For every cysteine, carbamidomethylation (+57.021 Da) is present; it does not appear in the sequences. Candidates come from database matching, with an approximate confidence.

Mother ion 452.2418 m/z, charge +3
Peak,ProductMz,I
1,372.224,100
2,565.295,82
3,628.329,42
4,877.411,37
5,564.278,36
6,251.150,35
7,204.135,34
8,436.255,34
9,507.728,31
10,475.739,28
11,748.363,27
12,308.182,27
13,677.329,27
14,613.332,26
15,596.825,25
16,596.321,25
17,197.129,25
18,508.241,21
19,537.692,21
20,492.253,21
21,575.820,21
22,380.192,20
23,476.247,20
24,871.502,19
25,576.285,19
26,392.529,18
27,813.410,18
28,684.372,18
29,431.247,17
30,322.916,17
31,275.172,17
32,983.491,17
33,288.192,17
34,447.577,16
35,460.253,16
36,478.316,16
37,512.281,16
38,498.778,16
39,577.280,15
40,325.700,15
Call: VKIHEATGM[+15.9949]PAGK
Match confidence: firm
Modifications: oxidation on M9 | Molecular formula: C58H99N17O18S | Theoretical neutral mass: 1353.7075 Da | Intensity explained: 55% | Bond coverage: 10 of 12 | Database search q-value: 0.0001 | Source protein: Splicing factor 3A subunit 1 (SF3A1, Q15459) | Neutral mass: 1353.704 Da | Residues the ladder does not order: G8-M9, G12-K13
What each peak is:
- y4, 372.224
- y12^2, 628.329
- y9, 877.411
- y11^2, 564.278
- IH internal, 251.150
- y2, 204.135
- y10^2, 507.728
- y10-CH4SO^2, 475.739
- y8, 748.363
- y7, 677.329
- y7-CH4SO, 613.332
- b9^2, 492.253
- IHE internal, 380.192
- y6, 576.285
- y9-CH4SO, 813.410
- y8-CH4SO, 684.372
- y3, 275.172
- b9, 983.491
- b4, 478.316
- y6-CH4SO, 512.281

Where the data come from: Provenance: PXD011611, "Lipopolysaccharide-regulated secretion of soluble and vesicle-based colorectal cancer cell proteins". Sample source (organism): Homo sapiens. Sample details: health: colorectal cancer. The digest was prepared with trypsin. These are HCD spectra acquired on Q Exactive.